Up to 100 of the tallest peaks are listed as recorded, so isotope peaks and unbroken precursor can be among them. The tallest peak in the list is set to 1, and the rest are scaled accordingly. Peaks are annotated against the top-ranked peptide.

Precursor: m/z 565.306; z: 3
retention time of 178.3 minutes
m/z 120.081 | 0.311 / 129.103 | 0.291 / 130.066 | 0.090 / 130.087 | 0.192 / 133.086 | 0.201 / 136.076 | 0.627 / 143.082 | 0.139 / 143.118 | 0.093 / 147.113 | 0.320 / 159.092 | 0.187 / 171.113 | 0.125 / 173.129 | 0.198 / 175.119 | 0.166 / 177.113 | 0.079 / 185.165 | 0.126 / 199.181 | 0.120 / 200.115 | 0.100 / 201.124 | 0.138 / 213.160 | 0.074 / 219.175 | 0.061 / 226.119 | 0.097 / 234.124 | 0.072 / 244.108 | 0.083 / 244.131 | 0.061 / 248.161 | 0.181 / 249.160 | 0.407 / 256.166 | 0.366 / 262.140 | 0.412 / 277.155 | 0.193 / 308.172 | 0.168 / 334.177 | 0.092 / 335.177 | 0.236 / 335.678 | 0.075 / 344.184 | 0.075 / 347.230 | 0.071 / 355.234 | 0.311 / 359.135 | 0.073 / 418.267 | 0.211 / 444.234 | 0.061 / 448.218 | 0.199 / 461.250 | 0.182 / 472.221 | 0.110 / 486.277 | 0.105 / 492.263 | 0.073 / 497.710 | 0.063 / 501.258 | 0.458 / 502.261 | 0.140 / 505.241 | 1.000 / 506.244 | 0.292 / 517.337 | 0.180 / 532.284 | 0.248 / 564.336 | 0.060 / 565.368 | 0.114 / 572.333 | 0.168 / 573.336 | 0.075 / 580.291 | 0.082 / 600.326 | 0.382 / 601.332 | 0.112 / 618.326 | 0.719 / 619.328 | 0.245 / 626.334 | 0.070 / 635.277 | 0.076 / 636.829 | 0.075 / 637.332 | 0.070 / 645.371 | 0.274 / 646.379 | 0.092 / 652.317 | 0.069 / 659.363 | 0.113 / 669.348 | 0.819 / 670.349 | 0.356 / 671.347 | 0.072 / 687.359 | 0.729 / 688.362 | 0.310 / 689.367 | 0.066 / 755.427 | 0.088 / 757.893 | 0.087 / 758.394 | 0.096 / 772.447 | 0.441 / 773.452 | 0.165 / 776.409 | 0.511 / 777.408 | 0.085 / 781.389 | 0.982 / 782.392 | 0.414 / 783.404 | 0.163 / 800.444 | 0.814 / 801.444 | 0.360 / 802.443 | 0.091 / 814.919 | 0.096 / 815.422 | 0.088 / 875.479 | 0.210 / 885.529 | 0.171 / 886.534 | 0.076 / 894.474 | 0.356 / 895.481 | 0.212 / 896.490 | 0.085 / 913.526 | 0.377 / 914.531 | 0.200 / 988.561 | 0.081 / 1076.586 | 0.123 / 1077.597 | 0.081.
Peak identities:
mz,ion
120.081,F immonium
129.103,y1-H2O
130.087,y1-NH3
136.076,Y immonium
143.118,IG-CO internal
147.113,y1
159.092,W immonium
171.113,IG internal
173.129,SL-CO internal
200.115,b1
201.124,SL internal
244.108,GW internal
244.131,y2-H2O
249.160,LY-CO internal
262.140,y2
277.155,LY internal
334.177,YIG internal
335.177,b6-H2O²⁺
335.678,b6-H2O²⁺+i
344.184,b6²⁺
359.135,GWD internal
444.234,b3
448.218,y3
472.221,IGWD internal
501.258,b4
502.261,b4+i
505.241,y4
506.244,y4+i
572.333,a5
573.336,a5+i
600.326,b5
601.332,PFGVSL internal
618.326,y5
619.328,y5+i
659.363,a6
669.348,b6-H2O
670.349,b6-H2O+i
671.347,b6-H2O+2i
687.359,b6
688.362,b6+i
689.367,b6+2i
772.447,a7
773.452,a7+i
781.389,y6
782.392,y6+i
800.444,b7
801.444,b7+i
802.443,b7+2i
885.529,a8
886.534,a8+i
894.474,y7
895.481,y7+i
896.490,y7+2i
913.526,b8
914.531,b8+i
1076.586,b9
1077.597,b9+i
Candidates:
* (+43.01)-RPFGVSLLYIGWDK: very strong
PTMs: carbamylation on the N-terminus
Elemental formula: C81H120N20O20
Share of listed intensity explained: 73%
Bond coverage: 12 of 13
Protein match: Proteasome subunit alpha type-4 (PSMA4, P25789)
Protein positions: 128-141
Organism: Homo sapiens
Neutral mass: 1692.896 Da
Order not fixed by the main ion series: P2-F3

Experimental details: Source organism: Homo sapiens. Conditions of this sample: run type: fraction series; strain: HEK293; material: cells; dose: 250 µg peptide; fraction: 05. Protein cleavage by trypsin. The technique used to fragment the peptides was HCD.